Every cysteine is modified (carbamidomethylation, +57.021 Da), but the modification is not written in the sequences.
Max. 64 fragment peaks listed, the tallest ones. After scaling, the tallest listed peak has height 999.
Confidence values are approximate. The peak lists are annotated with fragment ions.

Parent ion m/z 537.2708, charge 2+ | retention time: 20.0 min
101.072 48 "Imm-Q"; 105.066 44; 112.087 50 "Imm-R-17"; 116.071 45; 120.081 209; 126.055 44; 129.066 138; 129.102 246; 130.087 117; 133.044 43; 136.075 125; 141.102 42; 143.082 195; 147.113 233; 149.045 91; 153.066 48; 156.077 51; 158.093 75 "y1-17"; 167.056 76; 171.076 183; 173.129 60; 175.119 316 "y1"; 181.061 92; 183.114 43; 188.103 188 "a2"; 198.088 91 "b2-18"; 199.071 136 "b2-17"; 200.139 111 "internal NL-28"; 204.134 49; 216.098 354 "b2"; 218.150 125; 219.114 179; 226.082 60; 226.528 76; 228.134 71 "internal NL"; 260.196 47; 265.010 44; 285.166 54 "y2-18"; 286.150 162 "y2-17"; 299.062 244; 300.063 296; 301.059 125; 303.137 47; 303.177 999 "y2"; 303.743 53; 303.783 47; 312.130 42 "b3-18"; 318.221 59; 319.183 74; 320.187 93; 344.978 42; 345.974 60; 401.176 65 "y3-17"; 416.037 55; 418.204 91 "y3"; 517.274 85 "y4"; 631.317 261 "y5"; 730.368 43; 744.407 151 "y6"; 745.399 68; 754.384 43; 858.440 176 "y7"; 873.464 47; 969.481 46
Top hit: NTNLNVDQR
Match confidence: near certain, 99%
Calculated mass: 1072.5261 Da; Intensity explained: 46%; Cleavages seen: 7 of 8; Protein match: E3 UFM1-protein ligase 1 homolog (Ufl1, Q9VI55)

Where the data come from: Sample species: Drosophila melanogaster. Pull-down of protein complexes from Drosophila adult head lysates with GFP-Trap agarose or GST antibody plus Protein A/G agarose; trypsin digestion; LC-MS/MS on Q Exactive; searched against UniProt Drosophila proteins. The protease used was trypsin. Recorded with HCD fragmentation (instrument: Q Exactive).